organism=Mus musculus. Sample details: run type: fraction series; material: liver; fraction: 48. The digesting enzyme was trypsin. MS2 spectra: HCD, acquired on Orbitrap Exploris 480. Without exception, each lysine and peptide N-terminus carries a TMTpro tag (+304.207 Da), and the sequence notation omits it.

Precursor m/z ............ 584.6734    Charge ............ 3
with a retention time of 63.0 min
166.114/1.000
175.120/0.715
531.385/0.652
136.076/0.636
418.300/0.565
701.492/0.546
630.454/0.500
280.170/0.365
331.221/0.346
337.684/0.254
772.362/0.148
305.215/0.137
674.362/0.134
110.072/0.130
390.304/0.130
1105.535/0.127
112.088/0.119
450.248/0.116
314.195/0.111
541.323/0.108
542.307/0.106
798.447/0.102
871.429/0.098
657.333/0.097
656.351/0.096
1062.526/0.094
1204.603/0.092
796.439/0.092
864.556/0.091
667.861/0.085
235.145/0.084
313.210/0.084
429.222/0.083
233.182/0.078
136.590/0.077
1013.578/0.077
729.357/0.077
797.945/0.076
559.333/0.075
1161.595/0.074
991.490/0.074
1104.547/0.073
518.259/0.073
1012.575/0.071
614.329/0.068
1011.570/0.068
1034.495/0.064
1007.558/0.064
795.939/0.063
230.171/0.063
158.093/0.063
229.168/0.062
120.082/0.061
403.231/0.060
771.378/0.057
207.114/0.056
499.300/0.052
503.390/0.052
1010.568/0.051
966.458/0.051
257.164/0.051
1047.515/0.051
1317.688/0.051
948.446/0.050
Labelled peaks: 112.09 imm. R-17, 136.08 imm. Y, 158.09 y1-17, 166.11 y2^2, 175.12 y1, 280.17 y4^2, 305.22 intact tag, 313.21 y2-18, 314.20 y2-17, 331.22 y2, 337.68 y5^2, 390.30 a1, 418.30 b1, 429.22 y3-17, 503.39 a2, 531.39 b2, 541.32 y4-18, 542.31 y4-17, 559.33 y4, 630.45 b3, 656.35 y5-18, 657.33 y5-17, 667.86 y11^2, 674.36 y5, 701.49 b4, 771.38 y6-18, 772.36 y6-17, 864.56 b5, 871.43 y7-17, 1034.50 y8-17, 1104.55 y9-18, 1105.54 y9-17, 1204.60 y10-17, 1317.69 y11-17
Best candidate: LIVAYVDDLDRR [high]
Modified residues: only the fixed ones | Precursor mass error: +4.6 ppm | Bond coverage: 9 of 11 | Organism: Mus musculus | Precursor neutral mass: 1750.998 Da | Order not shown by the fragments: V6-D7, L9-D10